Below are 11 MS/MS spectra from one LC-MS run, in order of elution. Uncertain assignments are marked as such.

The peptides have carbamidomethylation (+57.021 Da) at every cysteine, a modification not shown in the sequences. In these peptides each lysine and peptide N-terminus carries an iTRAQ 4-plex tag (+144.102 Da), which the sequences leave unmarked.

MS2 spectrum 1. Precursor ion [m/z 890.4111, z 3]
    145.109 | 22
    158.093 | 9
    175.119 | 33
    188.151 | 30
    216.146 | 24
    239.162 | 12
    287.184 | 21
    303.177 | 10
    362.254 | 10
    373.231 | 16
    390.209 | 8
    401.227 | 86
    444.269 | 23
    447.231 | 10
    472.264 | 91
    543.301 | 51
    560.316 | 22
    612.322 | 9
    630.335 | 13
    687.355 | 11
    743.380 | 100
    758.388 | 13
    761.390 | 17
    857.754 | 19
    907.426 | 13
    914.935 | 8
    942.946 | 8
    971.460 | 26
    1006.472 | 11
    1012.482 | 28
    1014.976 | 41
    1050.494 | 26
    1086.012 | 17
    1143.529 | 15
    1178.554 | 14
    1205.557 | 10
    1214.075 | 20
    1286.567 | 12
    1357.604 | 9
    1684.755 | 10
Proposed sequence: AANAASGAGGSSAAAGSRPGDGGS[Phospho]LGSGAR
Confidence in the match: confident, 98%
Molecular formula: C98[13C]3H170N38[15N]O44P | Matched intensity: 88% | Neutral mass: 2668.211 Da
Fragment annotation: 145.11: tag ion, 158.09: y1-NH3, 175.12: y1, 188.15: a1, 216.15: b1, 287.18: b2, 303.18: y3, 373.23: a3, 390.21: y4, 401.23: b3, 444.27: a4, 447.23: y5, 472.26: b4, 543.30: b5, 560.32: y6, 612.32: b6-H2O, 630.34: b6, 687.36: b7, 743.38: y9-H3PO4, 758.39: b8, 857.75: parent-H3PO4(3+), 907.43: y22-H3PO4(2+), 914.94: b21(2+), 942.95: y23-H3PO4(2+), 971.46: y24-H3PO4(2+), 1006.47: b24-H3PO4(2+), 1012.48: y12-H3PO4, 1014.98: y25-H3PO4(2+), 1050.49: y26-H3PO4(2+), 1086.01: y27-H3PO4(2+), 1178.55: y29-H3PO4(2+)

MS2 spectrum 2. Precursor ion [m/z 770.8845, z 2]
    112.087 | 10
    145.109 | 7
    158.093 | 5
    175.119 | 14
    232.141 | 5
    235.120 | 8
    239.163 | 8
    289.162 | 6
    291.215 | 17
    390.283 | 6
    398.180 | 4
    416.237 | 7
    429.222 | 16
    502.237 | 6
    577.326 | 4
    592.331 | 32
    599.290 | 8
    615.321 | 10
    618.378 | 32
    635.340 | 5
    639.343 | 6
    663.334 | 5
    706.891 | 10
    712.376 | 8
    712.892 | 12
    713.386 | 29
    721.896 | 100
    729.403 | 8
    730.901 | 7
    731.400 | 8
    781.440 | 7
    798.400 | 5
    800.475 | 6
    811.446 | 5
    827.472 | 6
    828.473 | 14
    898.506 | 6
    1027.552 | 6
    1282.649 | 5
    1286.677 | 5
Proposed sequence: DREALVISGS[Phospho]GGR
Confidence in the match: possible, 60%
Other contenders: DREALVIS[Phospho]GSGGR, unlikely, 35%
Neutral mass: 1539.754 Da
Fragment annotation (best match): 112.09: R-NH3 immonium, 145.11: tag ion, 158.09: y1-NH3, 175.12: y1, 232.14: y2, 289.16: y3, 416.24: b2, 502.24: y6-H3PO4, 592.33: y12-H3PO4(2+), 599.29: b4-NH3, 615.32: y7-H3PO4, 712.38: b5-NH3, 721.90: parent-H3PO4(2+), 729.40: b5, 800.48: a6, 811.45: b6-NH3, 827.47: y9-H3PO4, 828.47: b6, 898.51: y10-H3PO4, 1027.55: y11-H3PO4

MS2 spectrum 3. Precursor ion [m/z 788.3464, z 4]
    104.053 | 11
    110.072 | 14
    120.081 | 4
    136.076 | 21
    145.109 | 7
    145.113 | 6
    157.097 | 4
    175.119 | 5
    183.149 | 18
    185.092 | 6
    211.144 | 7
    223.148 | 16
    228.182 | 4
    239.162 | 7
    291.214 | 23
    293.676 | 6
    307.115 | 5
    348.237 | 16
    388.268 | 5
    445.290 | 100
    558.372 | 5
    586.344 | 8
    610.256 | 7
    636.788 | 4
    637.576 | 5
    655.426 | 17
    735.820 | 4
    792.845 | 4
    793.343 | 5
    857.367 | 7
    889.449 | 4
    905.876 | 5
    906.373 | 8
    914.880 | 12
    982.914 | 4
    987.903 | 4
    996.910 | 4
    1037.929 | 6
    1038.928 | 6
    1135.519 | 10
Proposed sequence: GRLDSSEMDHS[Phospho]ENEDYTMSSPLPGK
Confidence in the match: confident, 98%
Molecular formula: C121[13C]6H201N34[15N]2O51PS2 | Matched intensity: 80% | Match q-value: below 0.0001 | Neutral mass: 3149.356 Da
Fragment annotation: 104.05: M immonium, 110.07: H immonium, 136.08: Y immonium, 145.11: tag ion, 157.10: int. SP-CO, 183.15: int. PL-CO, 185.09: int. SP, 211.14: int. PL, 223.15: y3(2+), 291.21: y1, 293.68: b4(2+), 348.24: y2, 445.29: y3, 558.37: y4, 586.34: b4, 636.79: b10(2+), 655.43: y5, 735.82: b12-H3PO4(2+), 792.85: b13-H3PO4(2+), 793.34: b13-H3PO4(2+) M+1, 857.37: b14-H3PO4(2+), 889.45: b7, 914.88: b15-H3PO4(2+), 1135.52: b9

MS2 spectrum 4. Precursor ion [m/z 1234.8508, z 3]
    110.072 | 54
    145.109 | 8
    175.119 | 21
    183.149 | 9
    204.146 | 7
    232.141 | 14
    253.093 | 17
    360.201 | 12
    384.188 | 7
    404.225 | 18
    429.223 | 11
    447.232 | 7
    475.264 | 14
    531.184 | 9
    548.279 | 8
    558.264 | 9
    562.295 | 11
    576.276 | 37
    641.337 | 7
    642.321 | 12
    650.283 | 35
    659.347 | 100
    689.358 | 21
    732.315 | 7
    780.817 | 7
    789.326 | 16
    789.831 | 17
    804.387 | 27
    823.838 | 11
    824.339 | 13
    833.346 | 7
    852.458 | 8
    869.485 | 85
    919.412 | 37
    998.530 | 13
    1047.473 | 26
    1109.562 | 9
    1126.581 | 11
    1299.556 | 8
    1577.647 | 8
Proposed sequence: SQSELDDQHDYDS[Phospho]VASDEDTDQEPLPSAGATR
Confidence in the match: likely, 80%
Other contenders: SQSELDDQHDYDSVAS[Phospho]DEDTDQEPLPSAGATR, unlikely, 10%; SQSELDDQHDYDSVASDEDT[Phospho]DQEPLPSAGATR, unlikely, 10%
Neutral mass: 3701.531 Da
Fragment annotation (best match): 110.07: H immonium, 145.11: tag ion, 175.12: y1, 204.15: a1, 232.14: b1, 253.09: int. HD, 360.20: b2, 384.19: int. PSAGA, 404.23: y4, 429.22: b3-H2O, 447.23: b3, 475.26: y5, 531.18: int. HDYD, 548.28: a4, 558.26: b4-H2O, 562.30: y6, 576.28: b4, 641.34: y7-H2O, 642.32: y7-NH3, 650.28: b10(2+), 659.35: y7, 689.36: b5, 780.82: b12-NH3(2+), 789.33: b12(2+), 789.83: b12(2+) M+1, 804.39: b6, 823.84: b13-H3PO4(2+), 824.34: b13-H3PO4(2+) M+1, 852.46: y9-NH3, 869.49: y9, 919.41: b7, 998.53: y10, 1047.47: b8, 1109.56: y11-NH3, 1126.58: y11, 1299.56: b10, 1577.65: b12

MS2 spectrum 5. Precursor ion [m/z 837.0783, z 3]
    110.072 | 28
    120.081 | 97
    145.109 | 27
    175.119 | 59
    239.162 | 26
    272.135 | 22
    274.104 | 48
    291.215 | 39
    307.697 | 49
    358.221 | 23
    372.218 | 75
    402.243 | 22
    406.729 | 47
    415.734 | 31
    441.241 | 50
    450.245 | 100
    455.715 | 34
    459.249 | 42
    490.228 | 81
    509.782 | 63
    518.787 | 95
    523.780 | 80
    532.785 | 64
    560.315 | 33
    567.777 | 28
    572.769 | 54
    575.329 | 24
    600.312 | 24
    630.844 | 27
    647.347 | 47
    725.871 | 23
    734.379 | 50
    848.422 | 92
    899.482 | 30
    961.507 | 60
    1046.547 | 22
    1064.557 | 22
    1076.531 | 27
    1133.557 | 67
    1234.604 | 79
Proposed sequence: KQS[Phospho]ESSFITGDINSSASLNR
Confidence in the match: confident, 98%
Molecular formula: C96[13C]6H170N29[15N]2O40P | Matched intensity: 59% | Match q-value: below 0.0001 | Neutral mass: 2508.213 Da
Fragment annotation: 120.08: F immonium, 145.11: tag ion, 175.12: y1, 272.14: y2-NH3, 274.10: int. TGD, 307.70: b3-H3PO4(2+), 372.22: b4-H3PO4(2+), 402.24: y3, 415.73: b5-H3PO4(2+), 455.72: b5-H2O(2+), 459.25: b6-H3PO4(2+), 532.79: b7-H3PO4(2+), 560.32: y5, 572.77: b7-H2O(2+), 647.35: y6, 725.87: b11-H3PO4(2+), 734.38: y7, 848.42: y8, 961.51: y9, 1064.56: b7-H3PO4, 1076.53: y10, 1133.56: y11, 1234.60: y12

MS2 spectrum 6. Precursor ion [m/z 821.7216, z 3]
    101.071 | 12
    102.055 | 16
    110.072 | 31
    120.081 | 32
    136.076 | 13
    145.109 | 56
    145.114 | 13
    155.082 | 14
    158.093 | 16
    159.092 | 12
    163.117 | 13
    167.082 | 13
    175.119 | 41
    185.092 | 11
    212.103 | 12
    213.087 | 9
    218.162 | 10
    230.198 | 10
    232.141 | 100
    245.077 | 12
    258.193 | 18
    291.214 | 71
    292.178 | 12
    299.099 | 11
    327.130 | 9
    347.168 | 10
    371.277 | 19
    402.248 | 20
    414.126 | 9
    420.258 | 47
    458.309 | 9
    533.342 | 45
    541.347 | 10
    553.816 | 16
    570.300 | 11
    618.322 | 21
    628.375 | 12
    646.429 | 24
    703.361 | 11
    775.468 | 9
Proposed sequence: IISTS[Phospho]SGSGNDSGGDEELLEK
Confidence in the match: unlikely, 30%
Other contenders: IIST[Phospho]SSGSGNDSGGDEELLEK, unlikely, 25%; IISTSS[Phospho]GSGNDSGGDEELLEK, unlikely, 25%; IISTSSGS[Phospho]GNDSGGDEELLEK, unlikely, 10%
Neutral mass: 2462.143 Da
Fragment annotation (best match): 102.06: E immonium, 145.11: tag ion, 230.20: a1, 258.19: b1, 291.21: y1, 371.28: b2, 402.25: y2-H2O, 420.26: y2, 458.31: b3, 533.34: y3, 541.35: b4-H2O, 628.38: b5-H3PO4, 646.43: y4, 775.47: y5

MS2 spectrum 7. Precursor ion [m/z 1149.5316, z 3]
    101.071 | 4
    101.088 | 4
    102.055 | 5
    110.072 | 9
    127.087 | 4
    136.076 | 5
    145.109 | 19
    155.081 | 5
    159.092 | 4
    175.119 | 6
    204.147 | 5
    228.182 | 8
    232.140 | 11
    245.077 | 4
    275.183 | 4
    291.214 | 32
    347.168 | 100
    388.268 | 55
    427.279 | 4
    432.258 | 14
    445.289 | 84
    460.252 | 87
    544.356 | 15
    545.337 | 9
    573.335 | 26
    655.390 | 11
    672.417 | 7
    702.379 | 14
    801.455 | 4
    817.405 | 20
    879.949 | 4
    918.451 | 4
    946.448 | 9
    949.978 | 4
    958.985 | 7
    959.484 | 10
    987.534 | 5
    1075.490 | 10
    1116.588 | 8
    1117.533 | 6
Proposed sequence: SDLIEDEELEDTGKGS[Phospho]EDEWEQVGPK
Confidence in the match: likely, 75%
Other contenders: SDLIEDEELEDT[Phospho]GKGSEDEWEQVGPK, unlikely, 25%
Neutral mass: 3445.573 Da
Fragment annotation (best match): 101.07: Q immonium, 102.06: E immonium, 127.09: int. GP-CO, 145.11: tag ion, 155.08: int. GP, 159.09: W immonium, 204.15: a1, 232.14: b1, 245.08: int. ED, 291.21: y1, 347.17: b2, 388.27: y2, 427.28: y3-H2O, 432.26: a3, 445.29: y3, 460.25: b3, 544.36: y4, 545.34: a4, 573.34: b4, 655.39: y5-NH3, 672.42: y5, 702.38: b5, 801.46: y6, 817.41: b6, 879.95: y13-H3PO4(2+), 918.45: a7, 946.45: b7, 958.99: y15-H3PO4(2+), 959.48: y15-H3PO4(2+) M+1, 987.53: y7, 1075.49: b8, 1116.59: y8

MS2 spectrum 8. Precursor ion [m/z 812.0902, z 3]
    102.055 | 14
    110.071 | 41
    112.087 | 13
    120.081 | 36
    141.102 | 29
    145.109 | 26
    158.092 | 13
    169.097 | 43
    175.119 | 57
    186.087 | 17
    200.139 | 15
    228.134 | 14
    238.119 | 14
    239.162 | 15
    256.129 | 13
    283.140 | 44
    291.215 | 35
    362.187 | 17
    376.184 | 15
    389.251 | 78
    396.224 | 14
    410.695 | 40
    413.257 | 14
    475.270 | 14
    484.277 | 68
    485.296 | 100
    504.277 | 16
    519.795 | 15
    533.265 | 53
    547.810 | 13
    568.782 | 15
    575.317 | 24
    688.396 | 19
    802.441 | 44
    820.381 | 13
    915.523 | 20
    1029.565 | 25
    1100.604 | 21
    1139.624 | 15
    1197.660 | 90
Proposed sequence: TRT[Phospho]PASINATPANINLADLTR
Confidence in the match: probable, 85%
Other contenders: T[Phospho]RTPASINATPANINLADLTR, unlikely, 10%
Molecular formula: C97[13C]3H173N31[15N]O36P | Matched intensity: 83% | Neutral mass: 2433.249 Da
Fragment annotation (best match): 112.09: R-NH3 immonium, 141.10: int. PA-CO, 145.11: tag ion, 158.09: y1-NH3, 169.10: int. PA, 175.12: y1, 186.09: int. NA, 200.14: int. IN-CO, 228.13: int. IN, 238.12: int. PAS-H2O, 256.13: int. PAS, 283.14: int. PAN, 376.18: b5(2+), 389.25: y3, 396.22: int. PANI, 410.70: b6-H2O(2+), 484.28: b8-H3PO4(2+), 485.30: b3-H3PO4, 504.28: y4, 519.80: b9-H3PO4(2+), 533.27: b8(2+), 568.78: b9(2+), 575.32: y5, 688.40: y6, 802.44: y7, 820.38: b6-H2O, 915.52: y8, 1029.57: y9, 1100.60: y10, 1139.62: b10-H3PO4, 1197.66: y11

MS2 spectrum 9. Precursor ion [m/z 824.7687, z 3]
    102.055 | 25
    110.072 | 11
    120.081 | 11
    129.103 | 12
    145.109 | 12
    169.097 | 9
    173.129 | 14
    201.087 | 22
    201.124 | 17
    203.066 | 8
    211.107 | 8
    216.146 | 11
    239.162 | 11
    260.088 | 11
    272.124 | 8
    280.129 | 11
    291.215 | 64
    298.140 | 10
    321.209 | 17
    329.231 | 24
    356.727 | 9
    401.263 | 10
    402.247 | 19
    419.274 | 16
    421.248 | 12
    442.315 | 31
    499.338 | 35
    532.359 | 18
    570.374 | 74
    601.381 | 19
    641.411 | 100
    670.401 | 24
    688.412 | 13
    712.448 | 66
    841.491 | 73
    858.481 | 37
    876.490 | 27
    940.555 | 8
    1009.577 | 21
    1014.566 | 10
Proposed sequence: AILGAAAEVSLSDGVSTSS[Phospho]LQK
Confidence in the match: probable, 85%
Other contenders: AILGAAAEVSLSDGVSTS[Phospho]SLQK, unlikely, 10%
Molecular formula: C97[13C]6H179N26[15N]2O39P | Matched intensity: 80% | Neutral mass: 2471.284 Da
Fragment annotation (best match): 102.06: E immonium, 145.11: tag ion, 173.13: int. SL-CO, 201.09: int. AE, 201.12: int. SL, 203.07: int. SD, 216.15: b1, 260.09: int. SDG, 272.12: int. AAE, 291.22: y1, 329.23: b2, 401.26: y2-H2O, 402.25: y2-NH3, 419.27: y2, 442.32: b3, 499.34: b4, 532.36: y3, 570.37: b5, 601.38: y4-H3PO4, 641.41: b6, 688.41: y5-H3PO4, 712.45: b7, 841.49: b8, 876.49: y7-H3PO4, 940.56: b9, 1009.58: b10-H2O

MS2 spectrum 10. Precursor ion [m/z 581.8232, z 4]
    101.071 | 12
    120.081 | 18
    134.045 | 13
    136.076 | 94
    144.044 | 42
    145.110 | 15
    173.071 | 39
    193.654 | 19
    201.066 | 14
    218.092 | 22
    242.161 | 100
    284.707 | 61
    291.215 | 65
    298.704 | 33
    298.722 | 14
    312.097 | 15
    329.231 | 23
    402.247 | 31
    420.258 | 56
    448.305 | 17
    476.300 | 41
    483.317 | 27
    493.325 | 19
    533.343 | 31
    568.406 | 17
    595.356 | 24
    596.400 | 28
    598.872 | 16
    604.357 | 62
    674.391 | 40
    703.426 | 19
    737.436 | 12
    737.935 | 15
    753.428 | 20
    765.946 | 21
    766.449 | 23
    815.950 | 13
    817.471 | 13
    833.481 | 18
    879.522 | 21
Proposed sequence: RLS[Phospho]LPADIRIPDGYLEK
Confidence in the match: confident, 99%
Molecular formula: C96[13C]6H171N26[15N]2O31P | Matched intensity: 54% | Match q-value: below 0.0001 | Neutral mass: 2323.264 Da
Fragment annotation: 136.08: Y immonium, 145.11: tag ion, 242.16: b3-H3PO4(2+), 291.22: y1, 298.70: b4-H3PO4(2+), 402.25: y2-H2O, 420.26: y2, 483.32: b3-H3PO4, 533.34: y3, 596.40: b4-H3PO4, 674.39: y10(2+), 737.44: b12-H3PO4(2+), 737.94: b12-H3PO4(2+) M+1, 753.43: y5, 765.95: b13-H3PO4(2+), 766.45: b13-H3PO4(2+) M+1, 815.95: y13(2+), 879.52: b7-H3PO4

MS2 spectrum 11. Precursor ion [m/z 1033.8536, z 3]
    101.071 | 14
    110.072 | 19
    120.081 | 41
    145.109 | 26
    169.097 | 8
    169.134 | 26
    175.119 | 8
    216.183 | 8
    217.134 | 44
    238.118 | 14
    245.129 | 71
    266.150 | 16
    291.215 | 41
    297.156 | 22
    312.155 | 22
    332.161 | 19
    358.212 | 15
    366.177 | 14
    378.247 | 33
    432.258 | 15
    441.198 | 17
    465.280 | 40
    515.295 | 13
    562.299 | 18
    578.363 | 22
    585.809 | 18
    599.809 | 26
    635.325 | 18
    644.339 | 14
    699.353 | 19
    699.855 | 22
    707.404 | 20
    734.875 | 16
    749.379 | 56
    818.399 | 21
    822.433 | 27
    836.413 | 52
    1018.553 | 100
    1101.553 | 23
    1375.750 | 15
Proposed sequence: VSTTTDSPVS[Phospho]PAQAASPFIPVDELSSK
Confidence in the match: probable, 90%
Molecular formula: C127[13C]6H216N31[15N]2O49P | Matched intensity: 76% | Neutral mass: 3098.539 Da
Fragment annotation: 101.07: Q immonium, 120.08: F immonium, 145.11: tag ion, 169.10: int. PA, 216.18: a1, 217.13: int. PF-CO, 245.13: int. PF, 291.22: y1, 297.16: int. PAQ, 312.16: int. PVD, 332.16: int. SPF, 358.21: int. PFI, 378.25: y2, 432.26: b3, 441.20: int. PVDE, 465.28: y3, 515.30: b4-H2O, 578.36: y4, 707.40: y5, 749.38: b6, 818.40: b7-H2O, 822.43: y6, 836.41: b7, 1018.55: y8, 1101.55: b10-H3PO4, 1375.75: y11

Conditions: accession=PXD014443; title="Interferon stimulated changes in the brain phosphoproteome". The sample comes from Mus musculus. For digestion, trypsin was used. Instrument of acquisition: Q Exactive.